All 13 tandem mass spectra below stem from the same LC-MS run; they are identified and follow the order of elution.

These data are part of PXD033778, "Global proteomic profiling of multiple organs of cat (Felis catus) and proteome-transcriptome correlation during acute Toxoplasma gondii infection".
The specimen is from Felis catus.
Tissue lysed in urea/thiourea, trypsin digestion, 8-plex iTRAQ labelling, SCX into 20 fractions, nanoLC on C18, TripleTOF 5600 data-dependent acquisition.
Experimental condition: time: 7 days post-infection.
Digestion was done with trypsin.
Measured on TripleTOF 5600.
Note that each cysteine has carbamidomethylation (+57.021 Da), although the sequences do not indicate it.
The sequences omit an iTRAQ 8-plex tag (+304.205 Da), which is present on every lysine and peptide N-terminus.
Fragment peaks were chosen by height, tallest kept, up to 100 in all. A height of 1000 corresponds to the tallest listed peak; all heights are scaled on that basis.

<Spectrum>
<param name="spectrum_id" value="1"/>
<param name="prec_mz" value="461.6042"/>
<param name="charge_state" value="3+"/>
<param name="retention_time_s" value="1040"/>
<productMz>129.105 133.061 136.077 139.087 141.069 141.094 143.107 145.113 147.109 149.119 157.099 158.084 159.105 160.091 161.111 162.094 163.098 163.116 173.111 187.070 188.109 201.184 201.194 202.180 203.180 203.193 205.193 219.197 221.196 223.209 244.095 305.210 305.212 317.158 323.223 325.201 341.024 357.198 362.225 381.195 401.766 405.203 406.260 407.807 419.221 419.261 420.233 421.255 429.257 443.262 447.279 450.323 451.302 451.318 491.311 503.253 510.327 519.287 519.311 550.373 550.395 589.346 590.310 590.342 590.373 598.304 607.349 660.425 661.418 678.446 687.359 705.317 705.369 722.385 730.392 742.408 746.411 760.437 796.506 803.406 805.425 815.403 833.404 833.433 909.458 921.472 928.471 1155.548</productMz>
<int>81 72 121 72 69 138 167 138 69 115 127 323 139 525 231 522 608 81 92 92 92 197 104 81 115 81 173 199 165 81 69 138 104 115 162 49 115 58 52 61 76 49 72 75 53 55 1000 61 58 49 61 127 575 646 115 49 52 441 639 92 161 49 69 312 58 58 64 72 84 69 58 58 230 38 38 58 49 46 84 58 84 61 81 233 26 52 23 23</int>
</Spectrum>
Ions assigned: 451.32 y1 | 550.40 y2 | 678.45 y3 | 420.23 b1 | 519.31 b2 | 590.34 b3 | 705.37 b4 | 833.43 b5 | 661.42 y3-NH3 | 687.36 b4-H2O | 491.31 a2 | 305.21 whole tag
Hits:
1) DVADQVK	confident

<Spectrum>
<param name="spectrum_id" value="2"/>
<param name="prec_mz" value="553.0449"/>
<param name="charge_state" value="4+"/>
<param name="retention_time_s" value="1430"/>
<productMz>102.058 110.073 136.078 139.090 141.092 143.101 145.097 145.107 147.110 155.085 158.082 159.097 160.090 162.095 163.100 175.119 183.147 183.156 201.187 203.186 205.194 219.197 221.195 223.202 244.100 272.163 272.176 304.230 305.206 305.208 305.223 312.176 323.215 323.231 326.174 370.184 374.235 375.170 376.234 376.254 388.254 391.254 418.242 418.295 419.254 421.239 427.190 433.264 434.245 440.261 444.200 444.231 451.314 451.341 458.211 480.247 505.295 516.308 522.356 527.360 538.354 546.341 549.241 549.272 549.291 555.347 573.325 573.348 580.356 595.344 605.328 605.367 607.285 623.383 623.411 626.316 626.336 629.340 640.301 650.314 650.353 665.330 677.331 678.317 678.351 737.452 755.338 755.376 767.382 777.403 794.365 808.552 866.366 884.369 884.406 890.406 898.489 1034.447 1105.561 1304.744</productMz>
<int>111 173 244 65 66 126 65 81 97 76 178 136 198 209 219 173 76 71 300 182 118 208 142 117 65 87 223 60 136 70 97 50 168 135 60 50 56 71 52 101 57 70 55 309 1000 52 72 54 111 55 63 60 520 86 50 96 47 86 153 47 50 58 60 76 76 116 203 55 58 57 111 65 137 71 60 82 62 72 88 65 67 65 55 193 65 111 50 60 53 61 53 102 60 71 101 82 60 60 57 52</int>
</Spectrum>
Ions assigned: 451.31 y1 | 522.36 y2 | 623.41 y3 | 737.45 y4 | 419.25 b1 | 516.31 b2 | 573.33 b3 | 898.49 b6 | 391.25 a1 | 480.25 int. PGPLD | 136.08 imm(Y)
Hits:
1) NPGPLDANEPYNTAK	confident

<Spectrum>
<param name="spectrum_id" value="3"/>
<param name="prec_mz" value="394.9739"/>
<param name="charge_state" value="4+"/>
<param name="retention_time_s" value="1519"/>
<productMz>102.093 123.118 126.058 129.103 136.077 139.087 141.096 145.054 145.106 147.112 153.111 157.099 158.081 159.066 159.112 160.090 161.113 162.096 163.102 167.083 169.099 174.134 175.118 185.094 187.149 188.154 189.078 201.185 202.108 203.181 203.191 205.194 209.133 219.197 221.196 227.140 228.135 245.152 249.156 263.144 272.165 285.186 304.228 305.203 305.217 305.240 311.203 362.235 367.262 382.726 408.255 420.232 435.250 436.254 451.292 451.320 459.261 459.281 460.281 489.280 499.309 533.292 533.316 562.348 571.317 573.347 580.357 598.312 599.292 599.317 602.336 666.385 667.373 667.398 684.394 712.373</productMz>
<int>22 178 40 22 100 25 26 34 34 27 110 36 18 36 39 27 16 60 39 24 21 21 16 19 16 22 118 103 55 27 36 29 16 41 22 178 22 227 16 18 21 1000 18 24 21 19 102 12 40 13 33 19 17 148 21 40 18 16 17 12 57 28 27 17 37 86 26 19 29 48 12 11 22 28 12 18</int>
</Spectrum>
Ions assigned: 451.32 y1 | 580.36 y2 | 667.40 y3 | 382.73 y4^2+ | 571.32 y7^2+ | 436.25 b1 | 599.32 b2 | 562.35 y2-H2O | 408.26 a1 | 684.39 a3 | 136.08 imm(Y)
Hits:
1) MYLTPSEK	probable

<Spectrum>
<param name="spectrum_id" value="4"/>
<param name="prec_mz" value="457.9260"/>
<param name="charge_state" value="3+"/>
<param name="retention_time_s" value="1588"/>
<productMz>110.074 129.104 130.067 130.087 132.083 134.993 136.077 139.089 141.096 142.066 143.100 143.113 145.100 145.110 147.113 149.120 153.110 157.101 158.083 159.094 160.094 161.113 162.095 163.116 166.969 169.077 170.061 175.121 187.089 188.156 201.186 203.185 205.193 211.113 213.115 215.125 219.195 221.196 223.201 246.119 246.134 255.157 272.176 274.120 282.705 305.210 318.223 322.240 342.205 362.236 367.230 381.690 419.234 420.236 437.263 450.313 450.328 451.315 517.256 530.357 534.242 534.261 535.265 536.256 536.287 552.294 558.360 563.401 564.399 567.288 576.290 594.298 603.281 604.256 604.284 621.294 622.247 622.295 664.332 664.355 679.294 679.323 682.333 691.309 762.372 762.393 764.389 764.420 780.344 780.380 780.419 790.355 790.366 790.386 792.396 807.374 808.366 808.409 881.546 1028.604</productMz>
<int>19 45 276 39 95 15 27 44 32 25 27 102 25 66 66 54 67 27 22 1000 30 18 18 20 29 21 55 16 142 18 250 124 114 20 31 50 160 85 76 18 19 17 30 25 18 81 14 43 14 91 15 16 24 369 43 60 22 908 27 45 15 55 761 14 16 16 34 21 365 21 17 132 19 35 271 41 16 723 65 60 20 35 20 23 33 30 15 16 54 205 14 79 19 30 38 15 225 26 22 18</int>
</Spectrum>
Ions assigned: 451.32 y1 | 564.40 y2 | 282.71 y2^2+ | 420.24 b1 | 535.27 b2 | 622.30 b3 | 808.37 b5 | 517.26 b2-H2O | 604.28 b3-H2O | 790.36 b5-H2O | 594.30 a3 | 305.21 whole tag
Hits:
1) DDSADLK	probable

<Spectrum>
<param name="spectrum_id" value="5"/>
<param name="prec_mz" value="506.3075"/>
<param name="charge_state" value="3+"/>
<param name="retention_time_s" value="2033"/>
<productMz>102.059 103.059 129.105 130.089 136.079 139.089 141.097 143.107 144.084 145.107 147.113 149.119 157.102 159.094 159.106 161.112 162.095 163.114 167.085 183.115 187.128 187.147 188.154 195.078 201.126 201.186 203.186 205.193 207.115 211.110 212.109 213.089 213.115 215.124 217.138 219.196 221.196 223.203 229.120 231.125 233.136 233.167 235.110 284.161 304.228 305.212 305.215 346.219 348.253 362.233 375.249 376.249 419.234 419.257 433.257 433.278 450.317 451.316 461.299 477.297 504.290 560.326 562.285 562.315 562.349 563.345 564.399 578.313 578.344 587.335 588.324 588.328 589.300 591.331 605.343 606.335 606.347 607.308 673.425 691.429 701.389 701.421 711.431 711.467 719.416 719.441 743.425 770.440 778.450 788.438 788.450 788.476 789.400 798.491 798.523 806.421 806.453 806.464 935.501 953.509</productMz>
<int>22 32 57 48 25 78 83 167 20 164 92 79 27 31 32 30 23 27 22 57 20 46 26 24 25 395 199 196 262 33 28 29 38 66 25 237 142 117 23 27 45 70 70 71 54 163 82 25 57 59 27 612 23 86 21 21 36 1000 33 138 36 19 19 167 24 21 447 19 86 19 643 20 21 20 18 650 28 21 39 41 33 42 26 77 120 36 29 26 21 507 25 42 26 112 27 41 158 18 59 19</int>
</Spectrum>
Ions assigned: 451.32 y1 | 564.40 y2 | 711.47 y3 | 798.49 y4 | 376.25 b1 | 606.34 b3 | 719.42 b4 | 806.45 b5 | 953.51 b6 | 588.33 b3-H2O | 701.42 b4-H2O | 788.45 b5-H2O | 935.50 b6-H2O | 348.25 a1 | 477.30 a2 | 578.34 a3 | 691.43 a4 | 305.21 whole tag
Hits:
1) AETISFLK	confident

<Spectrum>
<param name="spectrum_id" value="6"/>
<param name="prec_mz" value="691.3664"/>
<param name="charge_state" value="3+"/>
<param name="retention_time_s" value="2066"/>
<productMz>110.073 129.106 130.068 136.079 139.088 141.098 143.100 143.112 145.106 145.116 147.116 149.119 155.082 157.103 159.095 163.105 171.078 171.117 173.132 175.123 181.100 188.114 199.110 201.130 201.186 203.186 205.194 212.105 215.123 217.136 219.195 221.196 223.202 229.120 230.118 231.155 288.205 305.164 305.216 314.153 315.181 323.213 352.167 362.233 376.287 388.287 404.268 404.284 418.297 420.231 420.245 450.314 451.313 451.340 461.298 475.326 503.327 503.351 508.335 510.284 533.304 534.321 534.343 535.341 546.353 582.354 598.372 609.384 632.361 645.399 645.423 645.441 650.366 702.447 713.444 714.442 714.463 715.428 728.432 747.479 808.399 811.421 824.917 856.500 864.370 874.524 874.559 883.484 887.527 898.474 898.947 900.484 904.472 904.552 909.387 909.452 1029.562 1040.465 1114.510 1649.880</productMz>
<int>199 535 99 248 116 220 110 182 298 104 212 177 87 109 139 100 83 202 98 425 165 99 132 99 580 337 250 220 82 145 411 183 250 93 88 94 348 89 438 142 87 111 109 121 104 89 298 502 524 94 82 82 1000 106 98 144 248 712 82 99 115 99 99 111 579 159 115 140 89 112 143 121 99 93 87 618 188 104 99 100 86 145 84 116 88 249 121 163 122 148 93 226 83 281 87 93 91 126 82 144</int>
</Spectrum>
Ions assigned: 451.31 y1 | 582.35 y2 | 811.42 y5 | 898.47 y6 | 404.28 b1 | 503.35 b2 | 714.44 b4 | 376.29 a1
Hits:
1) VVPNPFSESGGDMK	confident

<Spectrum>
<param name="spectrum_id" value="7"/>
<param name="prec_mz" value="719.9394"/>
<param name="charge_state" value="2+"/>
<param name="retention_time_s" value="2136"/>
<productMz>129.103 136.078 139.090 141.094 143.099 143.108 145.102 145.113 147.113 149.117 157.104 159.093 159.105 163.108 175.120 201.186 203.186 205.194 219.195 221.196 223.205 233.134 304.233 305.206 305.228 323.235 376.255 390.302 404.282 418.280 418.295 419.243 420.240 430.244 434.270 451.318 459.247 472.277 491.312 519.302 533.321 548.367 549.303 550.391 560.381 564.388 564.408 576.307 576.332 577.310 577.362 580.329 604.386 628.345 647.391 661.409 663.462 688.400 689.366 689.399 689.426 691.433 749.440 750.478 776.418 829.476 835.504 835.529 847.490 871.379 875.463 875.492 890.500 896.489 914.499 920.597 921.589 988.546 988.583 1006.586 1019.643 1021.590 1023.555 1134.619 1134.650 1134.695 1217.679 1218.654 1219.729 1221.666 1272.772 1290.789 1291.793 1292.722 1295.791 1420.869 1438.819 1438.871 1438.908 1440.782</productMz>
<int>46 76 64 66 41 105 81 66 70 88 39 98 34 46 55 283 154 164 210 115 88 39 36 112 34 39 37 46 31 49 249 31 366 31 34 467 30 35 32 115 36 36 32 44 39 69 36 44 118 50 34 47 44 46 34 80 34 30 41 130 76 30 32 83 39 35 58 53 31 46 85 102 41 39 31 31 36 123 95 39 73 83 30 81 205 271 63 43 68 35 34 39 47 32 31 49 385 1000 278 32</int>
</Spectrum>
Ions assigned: 451.32 y1 | 564.41 y2 | 750.48 y3 | 920.60 y5 | 1019.64 y6 | 420.24 b1 | 519.30 b2 | 576.33 b3 | 689.43 b4 | 875.49 b5 | 988.58 b6 | 491.31 a2 | 159.09 imm(W)
Hits:
1) DVGIWLK	probable

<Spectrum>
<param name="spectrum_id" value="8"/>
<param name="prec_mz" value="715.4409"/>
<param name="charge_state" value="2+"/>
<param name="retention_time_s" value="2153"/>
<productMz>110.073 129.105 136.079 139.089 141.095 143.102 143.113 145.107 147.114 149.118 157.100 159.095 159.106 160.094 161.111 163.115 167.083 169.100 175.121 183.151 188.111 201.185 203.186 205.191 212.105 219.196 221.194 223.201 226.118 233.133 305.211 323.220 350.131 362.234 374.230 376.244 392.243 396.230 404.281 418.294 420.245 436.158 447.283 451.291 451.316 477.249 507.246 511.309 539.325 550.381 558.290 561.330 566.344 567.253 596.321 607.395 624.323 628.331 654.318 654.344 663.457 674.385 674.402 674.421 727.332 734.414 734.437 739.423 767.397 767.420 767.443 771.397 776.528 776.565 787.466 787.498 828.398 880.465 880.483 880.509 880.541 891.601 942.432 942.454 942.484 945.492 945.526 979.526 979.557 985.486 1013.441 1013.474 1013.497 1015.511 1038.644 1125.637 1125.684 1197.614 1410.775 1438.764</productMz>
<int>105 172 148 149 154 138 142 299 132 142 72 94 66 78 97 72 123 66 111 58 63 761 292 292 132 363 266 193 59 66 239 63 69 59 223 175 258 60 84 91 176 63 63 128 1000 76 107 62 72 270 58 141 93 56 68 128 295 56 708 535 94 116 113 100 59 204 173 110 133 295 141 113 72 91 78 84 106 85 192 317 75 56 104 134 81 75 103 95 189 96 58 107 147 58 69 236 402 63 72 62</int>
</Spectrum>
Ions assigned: 451.32 y1 | 550.38 y2 | 776.57 y4 | 1038.64 y6 | 392.24 b1 | 654.34 b3 | 767.42 b4 | 880.51 b5 | 979.56 b6 | 511.31 a2 | 739.42 a4 | 305.21 whole tag
Hits:
1) SFDLLVK	confident

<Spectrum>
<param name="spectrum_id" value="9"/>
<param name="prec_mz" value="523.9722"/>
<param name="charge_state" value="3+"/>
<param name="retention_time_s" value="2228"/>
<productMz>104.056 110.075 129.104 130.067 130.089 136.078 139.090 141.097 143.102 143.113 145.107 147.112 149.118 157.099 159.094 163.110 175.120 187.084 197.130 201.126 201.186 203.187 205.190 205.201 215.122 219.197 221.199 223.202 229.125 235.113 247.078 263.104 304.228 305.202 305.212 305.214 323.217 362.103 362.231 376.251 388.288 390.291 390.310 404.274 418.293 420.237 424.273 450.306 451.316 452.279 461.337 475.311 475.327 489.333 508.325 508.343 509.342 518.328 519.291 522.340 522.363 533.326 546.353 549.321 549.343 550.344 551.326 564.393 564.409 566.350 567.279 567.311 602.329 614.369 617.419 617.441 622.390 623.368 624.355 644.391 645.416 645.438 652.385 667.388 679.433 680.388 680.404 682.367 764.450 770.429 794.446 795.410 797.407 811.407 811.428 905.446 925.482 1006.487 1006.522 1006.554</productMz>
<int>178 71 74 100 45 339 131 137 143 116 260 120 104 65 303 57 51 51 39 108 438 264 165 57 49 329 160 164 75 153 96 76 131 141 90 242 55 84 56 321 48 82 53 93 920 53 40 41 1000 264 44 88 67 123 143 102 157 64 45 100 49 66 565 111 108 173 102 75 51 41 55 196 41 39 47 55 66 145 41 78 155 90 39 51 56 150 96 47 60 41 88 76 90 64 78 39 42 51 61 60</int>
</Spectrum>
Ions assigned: 451.32 y1 | 564.41 y2 | 679.43 y3 | 794.45 y4 | 925.48 y5 | 376.25 b1 | 489.33 b2 | 546.35 b3 | 645.42 b4 | 1006.52 b7 | 1006.55 y6-H2O | 461.34 a2 | 362.10 int. MDD | 305.21 whole tag
Hits:
1) ALGVMDDLK	confident

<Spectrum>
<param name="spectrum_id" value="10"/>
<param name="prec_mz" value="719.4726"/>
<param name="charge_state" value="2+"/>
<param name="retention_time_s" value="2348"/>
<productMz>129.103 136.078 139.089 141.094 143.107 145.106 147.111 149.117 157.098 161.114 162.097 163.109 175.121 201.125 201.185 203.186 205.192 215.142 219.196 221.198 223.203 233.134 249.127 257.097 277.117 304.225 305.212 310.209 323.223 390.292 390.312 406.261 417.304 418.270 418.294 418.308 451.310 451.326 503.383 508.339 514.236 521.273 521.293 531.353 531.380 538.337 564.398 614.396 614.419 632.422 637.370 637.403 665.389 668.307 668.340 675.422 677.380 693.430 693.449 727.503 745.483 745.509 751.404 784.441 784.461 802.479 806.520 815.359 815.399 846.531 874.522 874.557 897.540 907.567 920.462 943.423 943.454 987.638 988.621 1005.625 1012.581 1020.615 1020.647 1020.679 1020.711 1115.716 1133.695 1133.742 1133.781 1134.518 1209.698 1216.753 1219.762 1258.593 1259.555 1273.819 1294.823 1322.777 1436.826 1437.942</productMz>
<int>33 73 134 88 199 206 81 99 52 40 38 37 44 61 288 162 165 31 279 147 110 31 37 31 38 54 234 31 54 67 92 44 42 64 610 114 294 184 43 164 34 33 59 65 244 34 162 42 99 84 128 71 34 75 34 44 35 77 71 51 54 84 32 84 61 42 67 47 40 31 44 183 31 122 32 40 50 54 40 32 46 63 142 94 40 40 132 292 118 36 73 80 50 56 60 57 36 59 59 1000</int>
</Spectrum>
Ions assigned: 451.31 y1 | 564.40 y2 | 693.45 y3 | 806.52 y4 | 907.57 y5 | 1020.65 y6 | 418.29 b1 | 531.38 b2 | 632.42 b3 | 745.51 b4 | 874.56 b5 | 987.64 b6 | 675.42 y3-H2O | 614.42 b3-H2O | 727.50 b4-H2O | 390.29 a1 | 503.38 a2 | 1437.94 precursor | 305.21 whole tag
Hits:
1) ILTIEIK	confident

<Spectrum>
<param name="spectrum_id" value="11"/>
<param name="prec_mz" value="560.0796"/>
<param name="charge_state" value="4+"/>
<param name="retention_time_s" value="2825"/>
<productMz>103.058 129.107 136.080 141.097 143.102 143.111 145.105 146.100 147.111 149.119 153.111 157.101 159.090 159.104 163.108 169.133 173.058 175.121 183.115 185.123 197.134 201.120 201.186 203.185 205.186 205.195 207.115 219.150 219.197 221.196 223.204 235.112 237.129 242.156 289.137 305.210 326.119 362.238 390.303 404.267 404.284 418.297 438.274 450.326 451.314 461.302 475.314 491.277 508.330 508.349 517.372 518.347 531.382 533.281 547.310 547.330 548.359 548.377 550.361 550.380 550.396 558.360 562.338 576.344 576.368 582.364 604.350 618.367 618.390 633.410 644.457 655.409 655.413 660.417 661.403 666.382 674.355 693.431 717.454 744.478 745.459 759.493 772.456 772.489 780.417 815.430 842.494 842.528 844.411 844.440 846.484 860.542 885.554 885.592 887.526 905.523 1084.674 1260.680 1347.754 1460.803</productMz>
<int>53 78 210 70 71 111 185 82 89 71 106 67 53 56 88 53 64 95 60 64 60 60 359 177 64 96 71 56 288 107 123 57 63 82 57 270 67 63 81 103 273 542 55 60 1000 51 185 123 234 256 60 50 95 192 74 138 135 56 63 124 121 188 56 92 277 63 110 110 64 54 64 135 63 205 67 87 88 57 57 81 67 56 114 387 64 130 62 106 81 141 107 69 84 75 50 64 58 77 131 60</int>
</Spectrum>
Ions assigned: 451.31 y1 | 550.38 y2 | 418.30 b1 | 475.31 b2 | 576.37 b3 | 772.49 b5 | 885.55 b6 | 1084.67 b8 | 558.36 b3-H2O | 655.41 b4-H2O | 390.30 a1 | 548.38 a3 | 305.21 whole tag
Hits:
1) LGTPVLQALGDGNFVK	confident

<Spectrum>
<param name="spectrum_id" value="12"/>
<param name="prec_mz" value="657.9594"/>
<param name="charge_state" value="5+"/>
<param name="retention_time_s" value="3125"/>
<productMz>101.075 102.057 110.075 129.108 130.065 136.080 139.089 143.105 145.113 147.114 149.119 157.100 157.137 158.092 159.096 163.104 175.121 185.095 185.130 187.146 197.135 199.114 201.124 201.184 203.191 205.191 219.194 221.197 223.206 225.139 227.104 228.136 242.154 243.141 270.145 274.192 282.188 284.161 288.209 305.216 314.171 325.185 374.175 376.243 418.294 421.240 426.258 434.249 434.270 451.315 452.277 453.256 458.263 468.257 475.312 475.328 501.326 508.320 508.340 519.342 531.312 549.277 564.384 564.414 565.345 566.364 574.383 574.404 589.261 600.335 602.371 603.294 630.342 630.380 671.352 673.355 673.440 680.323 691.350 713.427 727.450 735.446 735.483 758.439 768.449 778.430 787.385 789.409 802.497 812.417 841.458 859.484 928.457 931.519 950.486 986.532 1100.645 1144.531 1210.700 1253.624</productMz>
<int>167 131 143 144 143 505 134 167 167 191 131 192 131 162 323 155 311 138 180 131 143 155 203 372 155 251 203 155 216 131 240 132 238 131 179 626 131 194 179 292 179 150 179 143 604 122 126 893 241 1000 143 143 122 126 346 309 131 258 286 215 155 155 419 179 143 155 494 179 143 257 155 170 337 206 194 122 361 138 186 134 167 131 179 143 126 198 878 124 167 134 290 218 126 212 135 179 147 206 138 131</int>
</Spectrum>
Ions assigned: 175.12 y1 | 274.19 y2 | 1210.70 y7 | 434.25 b1 | 531.31 b2 | 630.38 b3 | 758.44 b4 | 859.48 b5 | 158.09 y1-NH3 | 841.46 b5-H2O | 602.37 a3 | 305.22 whole tag
Hits:
1) EPVQTLYSQSPALELDKFLEDVR	probable

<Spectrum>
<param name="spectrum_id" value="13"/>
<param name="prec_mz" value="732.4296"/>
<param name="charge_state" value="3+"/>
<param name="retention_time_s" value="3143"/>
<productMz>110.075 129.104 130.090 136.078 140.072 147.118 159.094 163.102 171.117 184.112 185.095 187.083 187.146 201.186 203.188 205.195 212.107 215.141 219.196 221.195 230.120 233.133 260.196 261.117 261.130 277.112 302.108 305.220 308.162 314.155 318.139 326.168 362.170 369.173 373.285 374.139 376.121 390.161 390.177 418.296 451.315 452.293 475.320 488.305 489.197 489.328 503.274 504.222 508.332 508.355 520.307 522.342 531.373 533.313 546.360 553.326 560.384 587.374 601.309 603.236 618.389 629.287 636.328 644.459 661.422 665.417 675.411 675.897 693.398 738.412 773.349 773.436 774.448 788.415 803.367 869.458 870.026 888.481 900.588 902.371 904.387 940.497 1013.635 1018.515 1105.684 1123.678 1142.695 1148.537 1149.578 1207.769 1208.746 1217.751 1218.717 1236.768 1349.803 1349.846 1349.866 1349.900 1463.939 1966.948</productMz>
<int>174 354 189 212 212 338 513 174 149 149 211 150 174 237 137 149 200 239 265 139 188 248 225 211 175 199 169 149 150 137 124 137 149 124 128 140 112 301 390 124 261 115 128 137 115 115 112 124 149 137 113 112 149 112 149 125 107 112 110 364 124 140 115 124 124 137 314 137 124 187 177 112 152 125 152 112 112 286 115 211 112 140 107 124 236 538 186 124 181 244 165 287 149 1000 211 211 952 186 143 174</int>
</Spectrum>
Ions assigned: 451.32 y1 | 508.33 y2 | 738.41 y4 | 869.46 y5 | 940.50 y6 | 418.30 b1 | 531.37 b2 | 644.46 b3 | 900.59 b5 | 1142.70 b7
Hits:
1) LLLQQLELAMETGK	probable